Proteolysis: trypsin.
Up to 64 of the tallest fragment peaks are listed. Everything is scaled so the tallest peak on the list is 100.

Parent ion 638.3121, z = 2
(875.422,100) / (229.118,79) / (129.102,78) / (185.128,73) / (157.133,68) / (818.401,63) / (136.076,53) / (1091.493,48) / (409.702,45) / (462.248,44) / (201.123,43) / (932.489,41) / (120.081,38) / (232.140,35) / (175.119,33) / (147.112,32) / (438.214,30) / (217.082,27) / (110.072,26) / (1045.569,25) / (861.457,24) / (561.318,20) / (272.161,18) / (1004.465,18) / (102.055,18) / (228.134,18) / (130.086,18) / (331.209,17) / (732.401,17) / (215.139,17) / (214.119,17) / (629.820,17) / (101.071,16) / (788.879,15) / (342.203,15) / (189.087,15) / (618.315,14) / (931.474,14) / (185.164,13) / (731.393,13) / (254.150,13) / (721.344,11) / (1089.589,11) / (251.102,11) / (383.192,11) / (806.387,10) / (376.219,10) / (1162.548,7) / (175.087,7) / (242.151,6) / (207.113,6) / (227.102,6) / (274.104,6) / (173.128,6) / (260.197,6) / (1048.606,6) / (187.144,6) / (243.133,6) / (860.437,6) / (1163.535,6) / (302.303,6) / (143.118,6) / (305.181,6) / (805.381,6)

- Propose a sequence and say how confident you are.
  LASEGPC[Carbamidomethyl]VMVGR (prob. 99%)

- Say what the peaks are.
  imm E	102.055
a(2)	157.133
y(1)	175.119
b(2)	185.128
SE-28 internal	189.087
SE internal	217.082
y(2)	232.140
b(3)-18	254.150
b(3)	272.161
SEG internal	274.104
y(3)	331.209
b(4)-18	383.192
y(7)^2+	409.702
y(8)^2+	438.214
y(4)	462.248
y(5)	561.318
y(6)	721.344
y(7)	818.401
y(8)	875.422
y(9)	1004.465
y(10)	1091.493

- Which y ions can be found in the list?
  y1, y2, y3, y4, y5, y6, y7, y8, y9 and y10.

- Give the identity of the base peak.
  The peak at m/z 875.422 comes from y(8), that is, the last 8 residues (GPCVMVGR), charge 1+.

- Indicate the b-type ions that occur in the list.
  b2 and b3.